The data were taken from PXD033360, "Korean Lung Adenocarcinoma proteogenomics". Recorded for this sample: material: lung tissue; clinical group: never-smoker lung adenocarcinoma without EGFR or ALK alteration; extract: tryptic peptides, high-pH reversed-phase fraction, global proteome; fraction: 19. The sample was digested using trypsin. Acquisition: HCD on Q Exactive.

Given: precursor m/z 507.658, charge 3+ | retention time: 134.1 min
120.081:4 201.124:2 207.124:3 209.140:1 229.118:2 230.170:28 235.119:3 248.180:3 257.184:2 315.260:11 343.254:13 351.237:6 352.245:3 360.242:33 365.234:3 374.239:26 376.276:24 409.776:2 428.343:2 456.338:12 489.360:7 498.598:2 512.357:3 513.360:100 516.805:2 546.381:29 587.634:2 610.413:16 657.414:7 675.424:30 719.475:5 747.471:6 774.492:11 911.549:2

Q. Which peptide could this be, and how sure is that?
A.
#1 [TMT6plex]-LLGPHVEGLK[TMT6plex] (0.99)

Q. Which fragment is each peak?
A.
- 376.276: y1
- 489.360: y2
- 546.381: y3
- 675.424: y4
- 774.492: y5
- 911.549: y6
- 343.254: b1
- 456.338: b2
- 513.360: b3
- 610.413: b4
- 747.471: b5
- 374.239: b5^2
- 516.805: b8^2
- 657.414: y4-18
- 365.234: b5-18^2
- 315.260: a1
- 428.343: a2
- 719.475: a5
- 201.124: internal VE-28
- 207.124: internal PH-28
- 229.118: internal VE
- 235.119: internal PH
- 230.170: intact tag

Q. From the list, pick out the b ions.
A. b1, b2, b3, b4, b5 and b8.

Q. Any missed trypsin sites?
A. Zero missed sites.

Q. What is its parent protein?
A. Mesothelin (MSLN, Q13421), residues 550 to 559.

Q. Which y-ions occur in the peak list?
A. y1, y2, y3, y4, y5 and y6.